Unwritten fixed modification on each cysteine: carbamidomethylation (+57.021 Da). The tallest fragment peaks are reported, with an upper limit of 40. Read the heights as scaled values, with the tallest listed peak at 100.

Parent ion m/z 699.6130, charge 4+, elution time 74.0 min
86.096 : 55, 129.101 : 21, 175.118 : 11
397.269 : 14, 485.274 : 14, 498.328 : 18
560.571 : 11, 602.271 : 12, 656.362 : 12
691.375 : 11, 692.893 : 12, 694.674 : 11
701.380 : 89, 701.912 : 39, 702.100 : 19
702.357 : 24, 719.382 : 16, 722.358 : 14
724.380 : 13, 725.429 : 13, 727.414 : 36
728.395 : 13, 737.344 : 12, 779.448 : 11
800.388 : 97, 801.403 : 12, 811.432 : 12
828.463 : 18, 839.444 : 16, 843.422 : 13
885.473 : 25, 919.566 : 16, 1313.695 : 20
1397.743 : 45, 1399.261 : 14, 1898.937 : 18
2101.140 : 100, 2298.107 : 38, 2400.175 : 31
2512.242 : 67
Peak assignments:
  175.118 y1 +R
  727.414 y6
  828.463 y7 +T
  885.473 y8 +G
  1898.937 y18
  2298.107 y22
  800.388 y23+++ +T
  2512.242 y24 +I
  498.328 b5
  811.432 y7-NH3
  86.096 immonium L/I
Proposed peptides:
1) GLIITGDQVTDAKAGFGEHGTPEVNIR | 90%
Modified residues: none | Formula: C121H195N35O41 | Monoisotopic mass: 2794.4250 Da | Error: -0.7 ppm | Matched intensity: 38% | Bonds covered: 8 of 26 | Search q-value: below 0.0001 | Source protein: Protein translocase subunit SecD (secD, C3K1N2) | Neutral mass: 2794.423 Da | Stretches of unproven order: G1-I3, G6-V9, T10-H19, P22-I26

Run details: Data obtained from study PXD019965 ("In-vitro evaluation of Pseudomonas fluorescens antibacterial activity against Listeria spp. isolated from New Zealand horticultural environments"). The material is from Pseudomonas fluorescens. Cleavage enzyme: trypsin. Instrument for these spectra: TripleTOF 6600.